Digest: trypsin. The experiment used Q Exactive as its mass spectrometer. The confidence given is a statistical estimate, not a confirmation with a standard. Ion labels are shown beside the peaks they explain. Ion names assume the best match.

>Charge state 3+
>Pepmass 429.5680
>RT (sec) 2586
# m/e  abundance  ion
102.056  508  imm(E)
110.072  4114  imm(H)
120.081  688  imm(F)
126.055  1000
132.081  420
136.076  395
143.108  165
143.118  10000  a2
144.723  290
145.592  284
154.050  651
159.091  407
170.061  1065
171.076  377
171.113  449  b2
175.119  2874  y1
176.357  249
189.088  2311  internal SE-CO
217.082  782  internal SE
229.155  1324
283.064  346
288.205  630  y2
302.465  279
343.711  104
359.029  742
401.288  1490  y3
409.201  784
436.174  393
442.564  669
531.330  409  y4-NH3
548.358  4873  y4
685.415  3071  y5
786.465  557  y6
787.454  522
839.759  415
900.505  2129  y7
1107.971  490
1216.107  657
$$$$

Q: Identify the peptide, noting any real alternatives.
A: GISENTHFLLR (99%)

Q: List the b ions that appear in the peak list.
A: b2.

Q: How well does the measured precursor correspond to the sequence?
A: Calc. m/z 429.5666, error +3.3 ppm.

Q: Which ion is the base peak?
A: The ion a2 accounts for m/z 143.118: the first 2 residues (GI), charge 1+, minus CO.

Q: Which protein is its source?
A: Lipoprotein (HMPREF9195_02205, A0AA87NPY4, Treponema medium), residues 151 to 161.